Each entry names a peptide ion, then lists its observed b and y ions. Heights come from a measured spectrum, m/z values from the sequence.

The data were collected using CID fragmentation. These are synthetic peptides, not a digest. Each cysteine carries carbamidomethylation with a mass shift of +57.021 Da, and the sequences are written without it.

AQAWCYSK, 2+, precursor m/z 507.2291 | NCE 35
814.355 / 100% "y_6"; 743.318 / 32% "y_5"; 200.103 / 30% "b_2"; 271.140 / 13% "b_3"; 557.239 / 11% "y_4";
471.711 / 6% "y_7++"; 397.208 / 4% "y_3"; 457.219 / 3% "b_4"; 234.145 / 2% "y_2"; 780.313 / 2% "b_6";
867.345 / 2% "b_7"; 617.250 / 1% "b_5"; 407.681 / 1% "y_6++"; 372.163 / 1% "y_5++"; 147.113 / 1% "y_1";
942.414 / 1% "y_7"

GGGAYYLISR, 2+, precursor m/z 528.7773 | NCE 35
651.382 / 100% "y_5"; 814.446 / 89% "y_6"; 406.172 / 51% "b_5"; 795.404 / 49% "b_8"; 375.235 / 46% "y_3";
262.151 / 45% "y_2"; 488.319 / 45% "y_4"; 682.320 / 33% "b_7"; 569.235 / 31% "b_6"; 243.109 / 22% "b_4";
882.436 / 11% "b_9"; 471.756 / 8% "y_8++"; 175.119 / 5% "y_1"; 885.483 / 4% "y_7"; 172.072 / 4% "b_3";
407.727 / 2% "y_6++"; 942.504 / 2% "y_8"; 443.245 / 2% "y_7++"; 500.267 / 1% "y_9++"

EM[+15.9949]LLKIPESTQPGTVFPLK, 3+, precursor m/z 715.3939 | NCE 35
858.508 / 100% "y_8"; 643.837 / 30% "b_11++"; 429.758 / 21% "y_8++"; 700.875 / 11% "y_13++"; 821.464 / 7% "y_15++";
744.432 / 6% "b_6"; 504.318 / 6% "y_4"; 692.363 / 6% "b_12++"; 761.456 / 6% "y_7"; 1286.666 / 5% "b_11";
421.246 / 5% "b_7++"; 878.006 / 5% "y_16++"; 357.250 / 5% "y_3"; 986.567 / 5% "y_9"; 1158.608 / 4% "b_10";
579.807 / 4% "b_10++"; 894.466 / 3% "b_16++"; 603.386 / 3% "y_5"; 544.311 / 3% "y_10++"; 970.528 / 2% "b_8";
704.434 / 2% "y_6"; 493.787 / 2% "y_9++"; 841.485 / 2% "b_7"; 587.827 / 2% "y_11++"; 757.417 / 2% "y_14++";
503.253 / 1% "b_4"; 771.398 / 1% "b_14++"; 1057.560 / 1% "b_9"; 390.169 / 1% "b_3"; 1087.615 / 1% "y_10";
1174.647 / 1% "y_11"; 631.348 / 1% "b_5"; 277.085 / 1% "b_2"; 529.284 / 1% "b_9++"; 652.348 / 1% "y_12++";
260.197 / 1% "y_2"; 1008.066 / 1% "y_18++"; 1400.742 / 1% "y_13"; 316.178 / 1% "b_5++"; 1303.689 / 1% "y_12";
1513.826 / 1% "y_14"; 252.663 / 1% "y_4++"; 1383.719 / 1% "b_12"; 381.231 / 1% "y_7++"

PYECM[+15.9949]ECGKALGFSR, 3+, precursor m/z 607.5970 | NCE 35
780.834 / 100% "y_13++"; 586.214 / 97% "b_9++"; 862.365 / 40% "y_14++"; 716.312 / 31% "y_12++"; 466.241 / 24% "y_4";
650.362 / 22% "y_6"; 579.325 / 18% "y_5"; 498.258 / 17% "y_9++"; 261.123 / 11% "b_2"; 390.166 / 10% "b_3";
636.297 / 6% "y_11++"; 826.275 / 6% "b_6"; 621.733 / 6% "b_10++"; 678.275 / 5% "b_11++"; 835.478 / 4% "y_8";
986.305 / 4% "b_7"; 409.219 / 3% "y_3"; 418.243 / 3% "y_8++"; 550.197 / 3% "b_4"; 1043.327 / 3% "b_8";
697.232 / 2% "b_5"; 562.779 / 2% "y_10++"; 262.151 / 2% "y_2"; 706.786 / 2% "b_12++"; 995.509 / 2% "y_9";
1171.422 / 2% "b_9"; 778.457 / 2% "y_7"; 1124.552 / 1% "y_10"; 290.166 / 1% "y_5++"; 1271.587 / 1% "y_11";
823.836 / 1% "b_14++"; 325.685 / 1% "y_6++"; 175.119 / 1% "y_1"; 1242.459 / 1% "b_10"; 1431.618 / 1% "y_12"

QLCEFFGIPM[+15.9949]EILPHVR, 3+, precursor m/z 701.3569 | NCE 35
554.303 / 100% "y_9++"; 508.299 / 17% "y_4"; 930.960 / 15% "y_15++"; 786.424 / 14% "y_13++"; 639.355 / 13% "y_11++";
621.383 / 12% "y_5"; 712.890 / 10% "y_12++"; 850.945 / 9% "y_14++"; 995.466 / 8% "b_8"; 1107.598 / 7% "y_9";
610.845 / 4% "y_10++"; 734.467 / 3% "y_6"; 863.510 / 3% "y_7"; 882.381 / 2% "b_7"; 254.653 / 1% "y_4++";
678.292 / 1% "b_5"; 914.942 / 1% "b_15++"; 311.195 / 1% "y_5++"; 987.502 / 1% "y_16++"; 1010.545 / 1% "y_8";
825.360 / 1% "b_6"; 242.150 / 1% "b_2"; 964.476 / 1% "b_16++"; 411.246 / 1% "y_3"; 274.187 / 1% "y_2";
402.181 / 1% "b_3"; 505.776 / 1% "y_8++"; 531.223 / 1% "b_4"; 367.737 / 1% "y_6++"; 1368.596 / 1% "b_11";
1239.554 / 1% "b_10"; 1277.703 / 1% "y_11"; 1594.764 / 1% "b_13"; 1481.680 / 1% "b_12"; 206.127 / 1% "y_3++";
432.259 / 1% "y_7++"; 1220.682 / 1% "y_10"; 1092.518 / 1% "b_9"

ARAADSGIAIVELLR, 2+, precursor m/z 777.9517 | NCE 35
1070.657 / 100% "y_10"; 485.247 / 67% "b_5"; 813.421 / 27% "b_9"; 813.519 / 27% "y_7"; 1154.616 / 23% "b_12";
1327.758 / 15% "y_13"; 926.505 / 15% "b_10"; 926.603 / 15% "y_8"; 742.384 / 12% "b_8"; 742.433 / 12% "y_14++";
742.482 / 12% "y_6"; 983.625 / 12% "y_9"; 1380.785 / 11% "b_14"; 401.287 / 10% "y_3"; 629.300 / 8% "b_7";
629.398 / 8% "y_5"; 1185.684 / 8% "y_11"; 1025.574 / 7% "b_11"; 1267.700 / 6% "b_13"; 1256.721 / 6% "y_12";
530.330 / 4% "y_4"; 513.291 / 3% "b_11++"; 370.220 / 3% "b_4"; 463.756 / 2% "b_10++"; 463.805 / 2% "y_8++";
407.214 / 2% "b_9++"; 407.263 / 2% "y_7++"; 572.279 / 2% "b_6"; 228.146 / 2% "b_2"; 299.183 / 1% "b_3";
577.812 / 1% "b_12++"; 371.696 / 1% "b_8++"; 288.203 / 1% "y_2"; 634.354 / 1% "b_13++"; 628.864 / 1% "y_12++";
664.383 / 1% "y_13++"; 593.346 / 1% "y_11++"; 492.316 / 1% "y_9++"; 315.154 / 1% "b_7++"

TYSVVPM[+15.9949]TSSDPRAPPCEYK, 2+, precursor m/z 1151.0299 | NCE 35
1117.546 / 100% "y_9"; 1184.514 / 17% "b_11"; 876.390 / 10% "y_15++"; 1751.773 / 8% "y_15"; 793.355 / 3% "y_6";
1508.705 / 2% "b_14"; 794.375 / 2% "b_7"; 1100.506 / 2% "y_19++"; 1018.974 / 1% "y_18++"; 1069.487 / 1% "b_10";
864.392 / 1% "y_7"; 975.458 / 1% "y_17++"; 550.287 / 1% "b_5"; 1077.977 / 1% "b_19++"; 895.423 / 1% "b_8";
982.455 / 1% "b_9"; 647.340 / 1% "b_6"; 1406.637 / 1% "y_12"; 599.249 / 1% "y_4"; 1020.493 / 1% "y_8";
451.219 / 1% "b_4"; 1319.605 / 1% "y_11"; 1507.685 / 1% "y_13"; 1437.668 / 1% "b_13"; 803.383 / 1% "b_15++";
1850.841 / 1% "y_16"; 696.302 / 1% "y_5"; 996.445 / 1% "b_18++"; 1232.573 / 1% "y_10"; 1605.758 / 1% "b_15";
1654.720 / 1% "y_14"; 754.856 / 1% "b_14++"; 439.219 / 1% "y_3"; 1862.841 / 1% "b_17"; 352.150 / 1% "b_3";
719.338 / 1% "b_13++"; 851.909 / 1% "b_16++"; 1949.910 / 1% "y_17"

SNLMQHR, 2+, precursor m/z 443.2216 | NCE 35
571.277 / 100% "y_4"; 202.082 / 56% "b_2"; 342.684 / 51% "y_5++"; 684.361 / 44% "y_5"; 315.166 / 43% "b_3";
175.119 / 43% "y_1"; 312.178 / 34% "y_2"; 399.706 / 23% "y_6++"; 711.324 / 15% "b_6"; 574.265 / 9% "b_5";
286.142 / 2% "y_4++"; 446.207 / 1% "b_4"; 440.236 / 1% "y_3"; 798.404 / 1% "y_6"

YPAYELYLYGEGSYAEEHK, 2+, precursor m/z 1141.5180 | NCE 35
1106.475 / 100% "y_10"; 1269.538 / 81% "y_11"; 1382.622 / 56% "y_12"; 1545.686 / 42% "y_13"; 920.411 / 40% "y_8";
1013.498 / 37% "b_8"; 737.350 / 30% "b_6"; 1176.561 / 24% "b_9"; 900.414 / 21% "b_7"; 1049.453 / 17% "y_9";
1068.465 / 17% "b_18++"; 1658.770 / 17% "y_14"; 1011.460 / 14% "y_17++"; 1362.625 / 14% "b_11"; 1059.986 / 12% "y_18++";
863.389 / 11% "y_7"; 1787.812 / 10% "y_15"; 776.357 / 10% "y_6"; 624.266 / 10% "b_5"; 1998.864 / 7% "b_17";
613.294 / 7% "y_5"; 1233.583 / 5% "b_10"; 1869.822 / 5% "b_16"; 542.257 / 4% "y_4"; 1950.876 / 4% "y_16";
332.160 / 4% "b_3"; 495.224 / 3% "b_4"; 413.214 / 3% "y_3"; 1740.779 / 3% "b_15"; 1669.742 / 3% "b_14";
1506.679 / 2% "b_13"; 1419.647 / 2% "b_12"; 525.230 / 2% "y_9++"; 829.888 / 1% "y_14++"; 894.410 / 1% "y_15++"

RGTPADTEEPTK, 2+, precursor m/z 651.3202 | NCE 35
957.427 / 100% "b_9"; 598.294 / 62% "b_6"; 828.385 / 50% "b_8"; 345.213 / 45% "y_3"; 704.346 / 42% "y_6";
474.256 / 17% "y_4"; 1155.528 / 11% "b_11"; 699.342 / 5% "b_7"; 248.160 / 5% "y_2"; 987.463 / 5% "y_9";
483.267 / 3% "b_5"; 1145.532 / 3% "y_11"; 315.178 / 3% "b_3"; 819.373 / 2% "y_7"; 603.298 / 2% "y_5";
1054.480 / 1% "b_10"; 214.130 / 1% "b_2"; 1088.511 / 1% "y_10"; 479.217 / 1% "b_9++"; 578.267 / 1% "b_11++";
527.744 / 1% "b_10++"; 890.410 / 1% "y_8"; 494.235 / 1% "y_9++"; 412.230 / 1% "b_4"; 350.175 / 1% "b_7++";
414.696 / 1% "b_8++"; 544.759 / 1% "y_10++"; 573.270 / 1% "y_11++"; 445.709 / 1% "y_8++"

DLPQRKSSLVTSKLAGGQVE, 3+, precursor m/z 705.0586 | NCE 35
934.023 / 100% "b_18++"; 812.973 / 56% "b_15++"; 983.558 / 44% "b_19++"; 989.526 / 21% "y_10"; 869.994 / 20% "b_17++";
841.483 / 19% "b_16++"; 777.454 / 18% "b_14++"; 720.912 / 11% "b_13++"; 943.029 / 11% "y_18++"; 888.479 / 8% "y_9";
673.352 / 7% "y_7"; 562.825 / 6% "b_10++"; 613.349 / 6% "b_11++"; 1088.595 / 6% "y_11"; 489.230 / 5% "y_5";
247.129 / 5% "y_2"; 801.446 / 4% "y_8"; 560.267 / 4% "y_6"; 688.375 / 3% "y_14++"; 825.458 / 3% "b_7";
513.291 / 3% "b_9++"; 644.859 / 3% "y_13++"; 413.233 / 3% "b_7++"; 738.426 / 3% "b_6"; 610.331 / 2% "b_5";
1124.642 / 2% "b_10"; 229.118 / 2% "b_2"; 894.502 / 2% "y_17++"; 432.209 / 2% "y_4"; 912.490 / 2% "b_8";
1025.574 / 2% "b_9"; 830.473 / 2% "y_16++"; 544.801 / 1% "y_11++"; 601.343 / 1% "y_12++"; 752.422 / 1% "y_15++";
456.749 / 1% "b_8++"; 495.267 / 1% "y_10++"; 454.230 / 1% "b_4"; 1201.679 / 1% "y_12"; 375.187 / 1% "y_3";
999.571 / 1% "y_19++"; 1288.711 / 1% "y_13"; 401.227 / 1% "y_8++"; 326.171 / 1% "b_3"; 1225.690 / 1% "b_11";
1375.743 / 1% "y_14"; 1312.722 / 1% "b_12"; 1440.817 / 1% "b_13"; 1624.938 / 1% "b_15"; 1503.838 / 1% "y_15";
1553.901 / 1% "b_14"

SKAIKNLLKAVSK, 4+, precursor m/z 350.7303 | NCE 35
395.596 / 100% "y_11+++"; 436.782 / 30% "y_8++"; 404.250 / 30% "y_4"; 500.829 / 25% "y_9++"; 234.145 / 20% "y_2";
332.890 / 18% "b_9+++"; 333.213 / 18% "y_3"; 323.218 / 18% "y_6++"; 400.255 / 17% "b_4"; 216.134 / 16% "b_2";
438.294 / 15% "y_12+++"; 371.917 / 12% "y_10+++"; 528.350 / 11% "b_5"; 379.760 / 11% "y_7++"; 532.345 / 11% "y_5";
418.603 / 10% "b_12+++"; 202.629 / 10% "y_4++"; 498.832 / 9% "b_9++"; 378.242 / 8% "b_7++"; 334.222 / 7% "y_9+++";
321.700 / 7% "b_6++"; 266.676 / 7% "y_5++"; 645.429 / 6% "y_6"; 147.113 / 6% "y_1"; 434.784 / 5% "b_8++";
287.171 / 4% "b_3"; 389.592 / 4% "b_11+++"; 291.524 / 4% "y_8+++"; 264.679 / 4% "b_5++"; 356.569 / 4% "b_10+++";
534.350 / 3% "b_10++"; 557.371 / 2% "y_10++"; 592.890 / 2% "y_11++"; 583.885 / 2% "b_11++"; 755.477 / 2% "b_7";
627.401 / 1% "b_12++"; 167.110 / 1% "y_3++"; 868.561 / 1% "b_8"; 642.393 / 1% "b_6"; 253.509 / 1% "y_7+++";
290.192 / 1% "b_8+++"; 144.089 / 1% "b_3++"; 758.513 / 1% "y_7"; 178.120 / 1% "y_5+++"; 656.937 / 1% "y_12++";
872.556 / 1% "y_8"; 996.656 / 1% "b_9"

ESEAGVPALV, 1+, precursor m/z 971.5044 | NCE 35
399.260 / 100% "y_4"; 854.425 / 65% "b_9"; 555.350 / 33% "y_6"; 573.251 / 33% "b_6"; 741.341 / 13% "b_8";
755.430 / 8% "y_8"; 626.387 / 4% "y_7"; 498.329 / 3% "y_5"; 670.304 / 1% "b_7"; 474.183 / 1% "b_5";
417.162 / 1% "b_4"; 302.207 / 1% "y_3"; 346.124 / 1% "b_3"; 842.462 / 1% "y_9"